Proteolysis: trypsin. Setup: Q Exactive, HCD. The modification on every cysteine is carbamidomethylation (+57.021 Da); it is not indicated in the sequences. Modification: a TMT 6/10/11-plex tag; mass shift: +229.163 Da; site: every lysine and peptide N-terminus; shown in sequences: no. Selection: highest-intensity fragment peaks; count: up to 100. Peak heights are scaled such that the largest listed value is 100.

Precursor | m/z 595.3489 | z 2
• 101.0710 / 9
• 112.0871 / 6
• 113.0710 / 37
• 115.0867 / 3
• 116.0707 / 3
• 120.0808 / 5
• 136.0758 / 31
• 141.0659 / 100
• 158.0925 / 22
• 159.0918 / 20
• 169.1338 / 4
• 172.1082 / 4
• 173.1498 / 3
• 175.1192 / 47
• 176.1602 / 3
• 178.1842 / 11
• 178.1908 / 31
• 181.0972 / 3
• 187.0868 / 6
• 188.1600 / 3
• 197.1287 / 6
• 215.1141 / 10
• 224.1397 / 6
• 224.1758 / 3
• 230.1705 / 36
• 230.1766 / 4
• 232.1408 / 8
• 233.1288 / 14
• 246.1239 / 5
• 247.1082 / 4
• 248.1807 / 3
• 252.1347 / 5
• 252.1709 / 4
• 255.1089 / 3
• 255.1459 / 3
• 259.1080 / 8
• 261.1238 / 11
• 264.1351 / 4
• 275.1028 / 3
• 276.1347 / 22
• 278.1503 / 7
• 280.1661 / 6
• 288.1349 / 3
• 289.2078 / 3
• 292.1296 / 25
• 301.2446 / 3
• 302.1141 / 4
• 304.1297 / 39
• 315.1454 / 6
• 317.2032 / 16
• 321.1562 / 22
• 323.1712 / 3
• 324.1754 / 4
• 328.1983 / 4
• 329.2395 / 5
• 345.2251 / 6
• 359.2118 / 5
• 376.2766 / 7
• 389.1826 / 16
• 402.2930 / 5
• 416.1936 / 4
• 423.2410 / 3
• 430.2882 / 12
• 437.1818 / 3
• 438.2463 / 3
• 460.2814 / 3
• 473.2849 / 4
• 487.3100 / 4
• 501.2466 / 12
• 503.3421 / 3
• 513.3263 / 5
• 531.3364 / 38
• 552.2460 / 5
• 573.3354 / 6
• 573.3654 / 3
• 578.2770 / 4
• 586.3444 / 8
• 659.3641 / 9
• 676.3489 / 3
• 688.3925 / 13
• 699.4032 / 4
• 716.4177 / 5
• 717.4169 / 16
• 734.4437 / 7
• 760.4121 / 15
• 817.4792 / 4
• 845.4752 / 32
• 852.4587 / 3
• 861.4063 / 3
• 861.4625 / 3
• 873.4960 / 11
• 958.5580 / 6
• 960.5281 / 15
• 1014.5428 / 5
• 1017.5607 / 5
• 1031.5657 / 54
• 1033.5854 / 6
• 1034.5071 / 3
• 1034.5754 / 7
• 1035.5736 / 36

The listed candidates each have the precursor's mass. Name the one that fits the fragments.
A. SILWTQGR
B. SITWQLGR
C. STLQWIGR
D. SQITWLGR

B, peptide SITWQLGR.

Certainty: confident, 99%
Fragment ions:
175.1192,y1
232.1408,y2
345.2251,y3
473.2849,y4
659.3641,y5
760.4121,y6
873.4960,y7
317.2032,b1
430.2882,b2
531.3364,b3
717.4169,b4
845.4752,b5
958.5580,b6
158.0925,y1-17
215.1141,y2-17
328.1983,y3-17
513.3263,b3-18
699.4032,b4-18
289.2078,a1
402.2930,a2
503.3421,a3
817.4792,a5
586.3444,prec-18^2
416.1936,TWQ internal
101.0710,imm Q
112.0871,imm R-17
159.0918,imm W
230.1705,tag ion